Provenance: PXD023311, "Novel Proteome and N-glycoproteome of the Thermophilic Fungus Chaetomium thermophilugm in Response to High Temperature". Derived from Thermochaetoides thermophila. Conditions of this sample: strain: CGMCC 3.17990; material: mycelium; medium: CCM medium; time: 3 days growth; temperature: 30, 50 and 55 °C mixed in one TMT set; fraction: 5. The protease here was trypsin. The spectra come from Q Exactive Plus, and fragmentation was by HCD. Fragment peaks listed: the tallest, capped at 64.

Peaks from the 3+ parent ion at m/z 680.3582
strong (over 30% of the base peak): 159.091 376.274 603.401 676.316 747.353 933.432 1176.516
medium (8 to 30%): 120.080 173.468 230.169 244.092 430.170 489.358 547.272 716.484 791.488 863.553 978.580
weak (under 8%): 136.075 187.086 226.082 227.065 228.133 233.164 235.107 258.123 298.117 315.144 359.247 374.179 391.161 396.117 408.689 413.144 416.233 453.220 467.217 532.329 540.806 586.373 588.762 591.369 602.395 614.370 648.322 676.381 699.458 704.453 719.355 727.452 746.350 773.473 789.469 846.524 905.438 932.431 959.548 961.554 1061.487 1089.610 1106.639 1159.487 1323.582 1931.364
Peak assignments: 376.274 -> y1 +K(tmt), 489.358 -> y2 +L, 603.401 -> y3 +N, 716.484 -> y4 +I, 863.553 -> y5 +F, 978.580 -> y6 +D, 1106.639 -> y7 +Q, 416.233 -> b2 +(tmt)-DA, 547.272 -> b3 +M, 676.316 -> b4 +E, 747.353 -> b5 +A, 933.432 -> b6 +W, 1061.487 -> b7 +Q, 1176.516 -> b8 +D, 1323.582 -> b9 +F, 359.247 -> y1-NH3, 586.373 -> y3-NH3, 699.458 -> y4-NH3, 846.524 -> y5-NH3, 961.554 -> y6-NH3, 1089.610 -> y7-NH3, 1159.487 -> b8-NH3, 648.322 -> a4, 719.355 -> a5, 905.438 -> a6, 228.133 -> int. IN, 244.092 -> int. QD, 258.123 -> int. AW, 315.144 -> int. WQ, 391.161 -> int. QDF, 430.170 -> int. WQD, 120.080 -> immonium F, 159.091 -> immonium W, 230.169 -> whole tag
Match: (tmt)-DAMEAWQDFINLK(tmt)
Reliability: almost certain
Elemental formula: C87[13C]8H145N19[15N]2O26S | Calculated mass: 2038.0599 Da | Error: -3.5 ppm | Matched intensity: 80% | Cleavages seen: 11 of 12 | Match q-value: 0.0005 | From protein: UDENN domain-containing protein (CTHT_0004700, G0RXY2) | Position in protein: 508-520